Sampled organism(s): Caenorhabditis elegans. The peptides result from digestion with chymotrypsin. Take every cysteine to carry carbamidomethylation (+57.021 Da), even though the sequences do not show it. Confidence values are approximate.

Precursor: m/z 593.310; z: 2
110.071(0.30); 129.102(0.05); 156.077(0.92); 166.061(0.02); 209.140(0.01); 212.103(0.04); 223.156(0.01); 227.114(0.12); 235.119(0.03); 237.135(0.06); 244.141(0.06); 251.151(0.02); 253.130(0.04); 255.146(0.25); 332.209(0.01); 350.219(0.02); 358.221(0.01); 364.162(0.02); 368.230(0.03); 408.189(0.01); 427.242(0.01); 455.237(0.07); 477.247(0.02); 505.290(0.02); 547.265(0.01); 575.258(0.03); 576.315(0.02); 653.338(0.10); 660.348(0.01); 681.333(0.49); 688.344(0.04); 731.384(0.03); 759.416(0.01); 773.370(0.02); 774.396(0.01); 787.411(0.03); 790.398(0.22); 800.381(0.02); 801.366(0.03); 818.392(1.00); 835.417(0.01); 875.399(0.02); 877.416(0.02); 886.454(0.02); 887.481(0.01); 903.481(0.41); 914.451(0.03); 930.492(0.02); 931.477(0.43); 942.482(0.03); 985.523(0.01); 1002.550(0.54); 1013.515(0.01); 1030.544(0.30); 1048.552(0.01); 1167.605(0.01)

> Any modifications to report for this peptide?
No, none.

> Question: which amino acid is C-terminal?
That is histidine (H).

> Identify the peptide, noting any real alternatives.
1. SRPNPEHLVH (99%)

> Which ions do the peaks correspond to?
imm(H)	110.071
y1	156.077
int(PN)	212.103
int(HL-CO)	223.156
b2-NH3	227.114
y2-H2O	237.135
b2	244.141
int(HL)	251.151
y2	255.146
y3-H2O	350.219
int(PEH)	364.162
y3	368.230
a4	427.242
b4	455.237
int(PEHL)	477.247
y4	505.290
int(PNPEH)	575.258
int(PEHLV)	576.315
a6	653.338
b6	681.333
int(PNPEHL)	688.344
y6	731.384
a7	790.398
b7-H2O	800.381
b7-NH3	801.366
b7	818.392
a8	903.481
b8-NH3	914.451
b8	931.477
y8	942.482
a9	1002.550
b9-NH3	1013.515
b9	1030.544

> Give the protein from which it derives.
Mitochondrial prohibitin complex protein 2 (phb-2, P50093), residues 109 to 118.

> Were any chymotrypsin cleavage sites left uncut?
Yes, 1: after L8.